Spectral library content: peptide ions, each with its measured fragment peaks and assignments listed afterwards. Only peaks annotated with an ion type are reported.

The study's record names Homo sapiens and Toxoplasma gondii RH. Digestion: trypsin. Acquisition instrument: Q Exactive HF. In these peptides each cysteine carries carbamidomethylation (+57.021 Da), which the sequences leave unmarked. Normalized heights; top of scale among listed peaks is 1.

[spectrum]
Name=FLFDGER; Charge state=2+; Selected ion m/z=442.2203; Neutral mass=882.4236
623.279 : 1.00 y5
361.184 : 0.43 y3
736.368 : 0.34 y6
120.081 : 0.28 F immonium
233.165 : 0.16 a2
175.119 : 0.16 y1
476.210 : 0.13 y4
459.184 : 0.05 y4-NH3
606.252 : 0.04 y5-NH3
344.157 : 0.04 y3-NH3
158.093 : 0.04 y1-NH3
Probability correct: 99%